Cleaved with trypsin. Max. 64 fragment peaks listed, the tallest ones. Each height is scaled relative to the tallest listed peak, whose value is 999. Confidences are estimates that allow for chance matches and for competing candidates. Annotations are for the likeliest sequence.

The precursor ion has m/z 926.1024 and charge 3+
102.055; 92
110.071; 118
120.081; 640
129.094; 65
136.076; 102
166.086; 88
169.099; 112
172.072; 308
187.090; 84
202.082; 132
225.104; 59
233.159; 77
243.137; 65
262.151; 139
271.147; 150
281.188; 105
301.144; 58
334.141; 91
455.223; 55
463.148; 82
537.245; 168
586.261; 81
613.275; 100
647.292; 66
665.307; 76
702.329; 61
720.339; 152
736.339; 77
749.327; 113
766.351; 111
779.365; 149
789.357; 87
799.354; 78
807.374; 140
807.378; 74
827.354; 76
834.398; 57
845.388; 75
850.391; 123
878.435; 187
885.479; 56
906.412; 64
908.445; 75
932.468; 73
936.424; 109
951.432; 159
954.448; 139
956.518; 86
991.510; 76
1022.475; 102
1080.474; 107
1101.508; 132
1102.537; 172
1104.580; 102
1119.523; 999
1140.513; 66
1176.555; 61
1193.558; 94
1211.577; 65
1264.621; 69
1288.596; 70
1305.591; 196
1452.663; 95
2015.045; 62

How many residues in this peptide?
Peptide length = 26 residues.

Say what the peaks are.
166.086: y1
537.245: y4
665.307: y5
736.339: y6
850.391: y7
951.432: y8
1022.475: y9
1119.523: y10
1305.591: y12
1452.663: y13
172.072: b2
766.351: b7
954.448: b9
1211.577: b12
647.292: y5-H2O
1101.508: y10-H2O
586.261: b6-NH3
749.327: b7-NH3
936.424: b9-H2O
1080.474: b11-H2O
1193.558: b12-H2O
169.099: internal PA
334.141: internal FGE
102.055: immonium E
110.071: immonium H
120.081: immonium F
136.076: immonium Y

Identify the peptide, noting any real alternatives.
  GNVFANYSTGSILFGEPATNAQHSFF [0.99]

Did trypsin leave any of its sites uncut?
Zero.